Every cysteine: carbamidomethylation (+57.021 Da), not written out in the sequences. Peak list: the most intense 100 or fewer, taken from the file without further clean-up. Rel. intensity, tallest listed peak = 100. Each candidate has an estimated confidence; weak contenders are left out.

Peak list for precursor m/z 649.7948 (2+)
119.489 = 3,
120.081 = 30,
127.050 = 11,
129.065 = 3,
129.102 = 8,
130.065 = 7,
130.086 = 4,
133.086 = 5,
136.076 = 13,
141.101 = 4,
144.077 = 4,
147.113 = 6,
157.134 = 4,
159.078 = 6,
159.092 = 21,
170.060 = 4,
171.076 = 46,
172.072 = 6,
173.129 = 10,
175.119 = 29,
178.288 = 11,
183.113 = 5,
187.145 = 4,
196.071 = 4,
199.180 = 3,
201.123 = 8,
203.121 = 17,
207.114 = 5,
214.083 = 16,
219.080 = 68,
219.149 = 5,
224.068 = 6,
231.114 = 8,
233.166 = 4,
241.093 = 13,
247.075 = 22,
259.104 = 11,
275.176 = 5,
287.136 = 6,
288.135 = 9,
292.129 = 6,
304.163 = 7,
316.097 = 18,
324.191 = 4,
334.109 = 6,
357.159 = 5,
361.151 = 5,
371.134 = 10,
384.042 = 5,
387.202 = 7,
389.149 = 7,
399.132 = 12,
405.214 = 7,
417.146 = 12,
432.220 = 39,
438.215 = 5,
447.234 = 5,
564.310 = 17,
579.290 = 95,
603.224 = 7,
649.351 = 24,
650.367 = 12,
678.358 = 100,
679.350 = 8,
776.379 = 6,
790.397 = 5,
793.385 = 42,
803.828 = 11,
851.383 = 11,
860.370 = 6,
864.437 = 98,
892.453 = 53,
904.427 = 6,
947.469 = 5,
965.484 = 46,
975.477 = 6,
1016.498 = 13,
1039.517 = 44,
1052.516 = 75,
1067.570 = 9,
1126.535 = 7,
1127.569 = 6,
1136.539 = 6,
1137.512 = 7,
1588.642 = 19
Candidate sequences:
- DMSTWVFGAER - almost certain, 99%
Mods: none; Theoretical neutral mass: 1297.5761 Da; Precursor mass error: -0.8 ppm; Matched intensity: 52%; Source protein: Periodic tryptophan protein 2 homolog (Pwp2, Q8BU03); Location: 165-175; Precursor neutral mass: 1297.575 Da; Residues whose order the peaks leave open: D1-M2, G8-A9
Fragment ions:
678.358	y6
864.437	y7
579.290	y5
1052.516	y9
219.080	a2
965.484	y8
432.220	y4
120.081	imm F
175.119	y1
247.075	b2
159.092	imm W
316.097	b3-H2O
417.146	b4-H2O
288.135	TW internal
603.224	b5-H2O
304.163	y2
387.202	TWV internal
334.109	b3
287.136	y2-NH3
947.469	y8-H2O
129.065	GA internal

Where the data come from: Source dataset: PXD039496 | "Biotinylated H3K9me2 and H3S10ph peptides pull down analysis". The sample was taken from Mus musculus. Conditions of this sample: strain: EGFP-SSC cell line; material: spermatogonial stem cell lysate; time: 48 h differentiation co-culture; extract: biotin-streptavidin peptide pull-down, on-bead digest. Protein cleavage by trypsin. Analysis was carried out on Orbitrap Fusion Lumos. Peaks come from MaxQuant's processed lists, in which most multiply charged fragments are given as 1+.